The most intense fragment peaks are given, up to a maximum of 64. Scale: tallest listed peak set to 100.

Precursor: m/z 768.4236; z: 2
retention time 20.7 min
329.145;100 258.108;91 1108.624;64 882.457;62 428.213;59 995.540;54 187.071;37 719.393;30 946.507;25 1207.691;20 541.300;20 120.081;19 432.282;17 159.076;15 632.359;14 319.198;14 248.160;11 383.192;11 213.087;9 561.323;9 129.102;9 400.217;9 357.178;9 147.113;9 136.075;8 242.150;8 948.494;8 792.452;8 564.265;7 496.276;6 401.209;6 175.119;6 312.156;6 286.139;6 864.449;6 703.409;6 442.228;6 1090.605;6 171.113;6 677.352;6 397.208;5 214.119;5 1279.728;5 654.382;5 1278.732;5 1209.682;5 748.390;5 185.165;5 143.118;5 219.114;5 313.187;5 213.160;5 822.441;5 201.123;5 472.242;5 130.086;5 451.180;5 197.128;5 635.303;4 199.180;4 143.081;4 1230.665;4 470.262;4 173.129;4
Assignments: 147.113 [y1], 248.160 [y2], 319.198 [y3], 432.282 [y4], 561.323 [y5], 632.359 [y6], 719.393 [y7], 882.457 [y8], 995.540 [y9], 1108.624 [y10], 1207.691 [y11], 1278.732 [y12], 187.071 [b2], 258.108 [b3], 329.145 [b4], 428.213 [b5], 541.300 [b6], 654.382 [b7], 129.102 [y1-H2O], 130.086 [y1-NH3], 864.449 [y8-H2O], 1090.605 [y10-H2O], 159.076 [a2], 400.217 [a5], 143.081 [internal AA], 143.118 [internal AV-CO], 171.113 [internal AV], 185.165 [internal VI-CO], 213.160 [internal VI], 214.119 [internal AAA], 242.150 [internal AAV], 313.187 [internal AAAV], 451.180 [internal YSAE], 136.075 [imm Y], 1279.728 [y12 isotope]
ID: DAAAVILYSAELATK (strong, 90%)
Modified residues: none
Elemental formula: C69H114N16O23
Precursor error: +5.4 ppm
Matched intensity: 78%
Bond coverage: 13 of 14
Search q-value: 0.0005
Neutral mass: 1534.833 Da

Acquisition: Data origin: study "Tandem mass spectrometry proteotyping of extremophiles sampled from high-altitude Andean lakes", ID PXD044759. The sample: organism: unclassified Chromatiaceae bacterium; strain: isolate SS13; material: cells. Digestion was done with trypsin. Mass spectrometer used: Q Exactive HF.